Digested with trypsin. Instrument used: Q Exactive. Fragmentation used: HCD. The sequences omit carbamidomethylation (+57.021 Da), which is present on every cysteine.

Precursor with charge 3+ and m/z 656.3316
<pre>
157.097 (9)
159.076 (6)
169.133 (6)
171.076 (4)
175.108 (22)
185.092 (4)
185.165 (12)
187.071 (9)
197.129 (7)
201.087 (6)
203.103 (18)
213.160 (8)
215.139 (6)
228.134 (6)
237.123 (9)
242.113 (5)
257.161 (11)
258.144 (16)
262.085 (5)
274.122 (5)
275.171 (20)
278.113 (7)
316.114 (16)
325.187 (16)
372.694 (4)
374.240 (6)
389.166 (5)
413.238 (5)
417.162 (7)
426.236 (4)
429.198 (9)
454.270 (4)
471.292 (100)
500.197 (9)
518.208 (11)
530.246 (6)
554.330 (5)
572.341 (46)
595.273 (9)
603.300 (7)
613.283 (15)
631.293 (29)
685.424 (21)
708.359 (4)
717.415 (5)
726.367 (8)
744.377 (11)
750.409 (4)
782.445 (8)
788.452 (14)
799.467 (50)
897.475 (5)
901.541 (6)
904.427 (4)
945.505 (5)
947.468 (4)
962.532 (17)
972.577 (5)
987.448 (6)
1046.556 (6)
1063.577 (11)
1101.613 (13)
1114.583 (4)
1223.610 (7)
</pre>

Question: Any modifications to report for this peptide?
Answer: None to report.

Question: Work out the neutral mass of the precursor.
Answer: The value is 1965.973 Da, the product of (m/z − 1.00728) and 3.

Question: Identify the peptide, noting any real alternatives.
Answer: TTGEEILCTYNLTPVQK
ID confidence: firm

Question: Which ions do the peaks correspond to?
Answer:
| m/z | ion |
|---|---|
| 471.292 | y4 |
| 799.467 | y7 |
| 572.341 | y5 |
| 631.293 | b6 |
| 175.108 | a2 |
| 685.424 | y6 |
| 275.171 | y2 |
| 203.103 | b2 |
| 962.532 | y8 |
| 325.187 | int PVQ |
| 258.144 | y2-NH3 |
| 316.114 | int GEE |
| 613.283 | b6-H2O |
| 518.208 | b5 |
| 257.161 | y2-H2O |
| 744.377 | b7 |
| 1063.577 | y9 |
| 429.198 | int GEEI |
| 187.071 | int GE |
| 500.197 | b5-H2O |
| 726.367 | b7-H2O |
| 782.445 | y7-NH3 |
| 603.300 | y10-H2O++ |
| 1223.610 | y10 |
| 278.113 | int YN |
| 197.129 | int PV |
| 417.162 | int TGEE |
| 228.134 | int NL |
| 374.240 | y3 |
| 159.076 | int TG |
| 215.139 | int LT |
| 169.133 | int PV-CO |
| 987.448 | b9-H2O |
| 1046.556 | y9-NH3 |
| 945.505 | y8-NH3 |
| 389.166 | b4 |
| 242.113 | b3-H2O |
| 274.122 | int LC |
| 554.330 | y5-H2O |
| 262.085 | int CT |
| 454.270 | y4-NH3 |
| 426.236 | int NLTP |
| 185.092 | b2-H2O |